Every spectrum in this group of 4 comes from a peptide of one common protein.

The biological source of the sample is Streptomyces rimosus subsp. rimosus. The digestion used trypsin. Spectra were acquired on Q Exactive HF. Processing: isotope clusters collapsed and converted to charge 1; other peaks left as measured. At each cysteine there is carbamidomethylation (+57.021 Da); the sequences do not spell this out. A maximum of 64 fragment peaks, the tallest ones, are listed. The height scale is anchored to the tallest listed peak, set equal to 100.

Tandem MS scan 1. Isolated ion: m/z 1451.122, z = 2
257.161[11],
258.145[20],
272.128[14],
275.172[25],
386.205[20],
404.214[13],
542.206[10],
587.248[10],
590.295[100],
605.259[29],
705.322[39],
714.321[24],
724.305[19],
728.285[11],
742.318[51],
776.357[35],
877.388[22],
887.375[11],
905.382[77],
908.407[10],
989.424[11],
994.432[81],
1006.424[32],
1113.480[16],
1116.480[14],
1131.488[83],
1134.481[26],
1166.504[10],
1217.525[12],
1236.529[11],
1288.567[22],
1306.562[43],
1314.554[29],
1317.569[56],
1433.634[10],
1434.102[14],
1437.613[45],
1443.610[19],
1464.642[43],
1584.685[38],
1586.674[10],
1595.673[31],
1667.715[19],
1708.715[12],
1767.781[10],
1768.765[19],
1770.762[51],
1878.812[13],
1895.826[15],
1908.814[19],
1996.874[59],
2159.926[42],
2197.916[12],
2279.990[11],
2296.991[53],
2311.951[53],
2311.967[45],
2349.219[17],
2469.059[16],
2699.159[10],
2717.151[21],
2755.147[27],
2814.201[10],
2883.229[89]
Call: SPSFADHYTQTAMFWHSMADWEQK
Reliability: 99%
Close rivals: -
Assignments:
257.16	y2-H2O
258.15	y2-NH3
272.13	b3
275.17	y2
386.21	y3-H2O
404.21	y3
587.25	b6-H2O
590.30	y4
605.26	b6
705.32	y5
714.32	a7
724.31	b7-H2O
742.32	b7
776.36	y6
877.39	a8
887.38	b8-H2O
905.38	b8
989.42	b17-NH3^2+
994.43	y8
1006.42	b9
1113.48	y9-H2O
1116.48	b10-H2O
1131.49	y9
1134.48	b10
1217.53	b11-H2O
1288.57	b12-H2O
1306.56	b12
1317.57	y10
1437.61	b13
1464.64	y11
1584.69	b14
1595.67	y12
1767.78	y14
1770.76	b15
1878.81	y15-NH3
1895.83	y15
1996.87	y16
2159.93	y17
2279.99	y18-NH3
2296.99	y18
2311.95	b20
2699.16	y22-H2O
2717.15	y22
2755.15	b23
2814.20	y23

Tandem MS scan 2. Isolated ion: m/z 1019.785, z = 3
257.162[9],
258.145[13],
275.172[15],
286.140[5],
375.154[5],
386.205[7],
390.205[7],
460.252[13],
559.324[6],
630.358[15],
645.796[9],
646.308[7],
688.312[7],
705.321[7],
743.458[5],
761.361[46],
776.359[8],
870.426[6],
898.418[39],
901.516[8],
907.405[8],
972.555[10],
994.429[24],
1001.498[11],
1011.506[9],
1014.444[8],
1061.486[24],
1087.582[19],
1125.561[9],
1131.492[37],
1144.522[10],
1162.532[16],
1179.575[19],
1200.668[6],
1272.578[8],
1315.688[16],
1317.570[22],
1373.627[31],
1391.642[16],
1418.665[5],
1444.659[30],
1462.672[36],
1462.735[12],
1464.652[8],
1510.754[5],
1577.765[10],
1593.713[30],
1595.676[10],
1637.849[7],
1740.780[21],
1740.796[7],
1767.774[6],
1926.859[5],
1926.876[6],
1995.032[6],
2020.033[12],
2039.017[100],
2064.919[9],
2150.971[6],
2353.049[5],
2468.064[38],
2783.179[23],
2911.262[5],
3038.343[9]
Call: RSPSFADHYTQTAMFWHSMADWEQK
Reliability: 99%
Close rivals: -
Assignments:
257.16	y2-H2O
258.15	y2-NH3
275.17	y2
386.21	y3-H2O
645.80	b11^2+
705.32	y5
761.36	b7
776.36	y6
870.43	a8
898.42	b8
907.41	y7
994.43	y8
1061.49	b9
1131.49	y9
1144.52	b10-H2O
1162.53	b10
1272.58	b11-H2O
1317.57	y10
1373.63	b12-H2O
1391.64	b12
1444.66	b13-H2O
1462.67	b13
1464.65	y11
1593.71	b14
1595.68	y12
1740.78	b15
1767.77	y14
1926.86	b16
2150.97	b18
2353.05	b20
2468.06	b21
2783.18	b23
2911.26	b24

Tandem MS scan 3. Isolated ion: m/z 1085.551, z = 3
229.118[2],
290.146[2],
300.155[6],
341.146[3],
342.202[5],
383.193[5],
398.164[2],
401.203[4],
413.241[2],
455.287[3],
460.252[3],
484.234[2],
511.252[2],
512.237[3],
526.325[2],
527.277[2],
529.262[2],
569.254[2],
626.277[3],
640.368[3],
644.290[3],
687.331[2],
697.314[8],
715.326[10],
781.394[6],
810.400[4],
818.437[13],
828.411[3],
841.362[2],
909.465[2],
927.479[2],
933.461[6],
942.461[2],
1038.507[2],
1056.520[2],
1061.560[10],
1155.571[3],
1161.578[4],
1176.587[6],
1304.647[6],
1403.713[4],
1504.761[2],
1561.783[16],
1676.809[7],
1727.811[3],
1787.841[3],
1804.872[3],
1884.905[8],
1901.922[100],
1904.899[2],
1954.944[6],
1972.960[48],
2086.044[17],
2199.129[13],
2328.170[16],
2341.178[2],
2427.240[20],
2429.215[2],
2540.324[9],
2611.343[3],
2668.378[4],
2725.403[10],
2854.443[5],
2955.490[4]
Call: DALTEGGAIVELIAPQDGTVQDKDGSTLAVDR
Reliability: 99%
Close rivals: -
Assignments:
229.12	int(VE)
290.15	y2
300.16	b3
341.15	int(PQD)
342.20	int(IVE)
383.19	b4-H2O
398.16	int(PQDG)
401.20	b4
413.24	int(AIVE)
455.29	int(IVEL)
460.25	y4
512.24	b5-H2O
569.25	b6-H2O
626.28	b7-H2O
644.29	b7
687.33	a8
697.31	b8-H2O
715.33	b8
781.39	y15^2+
810.40	b9-H2O
818.44	y8
828.41	b9
909.47	b10-H2O
927.48	b10
933.46	y9
942.46	y18-H2O^2+
1038.51	b11-H2O
1056.52	b11
1061.56	y10
1176.59	y11
1304.65	y12
1403.71	y13
1504.76	y14
1561.78	y15
1676.81	y16
1787.84	y17-NH3
1804.87	y17
1884.91	y18-NH3
1901.92	y18
1954.94	y19-H2O
1972.96	y19
2086.04	y20
2199.13	y21
2328.17	y22
2427.24	y23
2540.32	y24
2611.34	y25
2668.38	y26
2725.40	y27
2854.44	y28
2955.49	y29

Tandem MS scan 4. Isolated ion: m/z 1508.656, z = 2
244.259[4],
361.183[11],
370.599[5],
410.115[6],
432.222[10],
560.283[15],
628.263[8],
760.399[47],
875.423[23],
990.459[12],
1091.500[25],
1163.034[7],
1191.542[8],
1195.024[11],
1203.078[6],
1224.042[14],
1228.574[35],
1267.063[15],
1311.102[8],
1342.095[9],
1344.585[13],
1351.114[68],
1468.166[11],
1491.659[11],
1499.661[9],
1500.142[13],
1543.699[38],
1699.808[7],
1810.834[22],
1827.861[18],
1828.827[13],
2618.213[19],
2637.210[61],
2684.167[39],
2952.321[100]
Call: AEDPASGPM[+15.9949]TTDQGVTVDHTDDSLQAGER
Reliability: 99%
Close rivals: -
Assignments:
361.18	y3
432.22	y4
560.28	y5
628.26	b7
760.40	y7
875.42	y8
990.46	y9
1091.50	y10
1163.03	y22-CH4SO^2+
1195.02	y22^2+
1228.57	y11
1267.06	y24^2+
1342.10	y26-H2O^2+
1351.11	y26^2+
1499.66	precursor-H2O^2+
1500.14	precursor-NH3^2+
1543.70	y14
1699.81	y16
1810.83	y17-NH3
1827.86	y17
2637.21	y26-CH4SO
2684.17	y26-NH3

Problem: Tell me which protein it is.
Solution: Catalase (katE, A0ABY3ZCM1).

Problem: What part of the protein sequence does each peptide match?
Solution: AEDPASGPMTTDQGVTVDHTDDSLQAGER (14-42), RSPSFADHYTQTAMFWHSMADWEQK (436-460), SPSFADHYTQTAMFWHSMADWEQK (437-460), DALTEGGAIVELIAPQDGTVQDKDGSTLAVDR (555-586).

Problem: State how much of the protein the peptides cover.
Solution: 86 of the 699 residues, or 12%.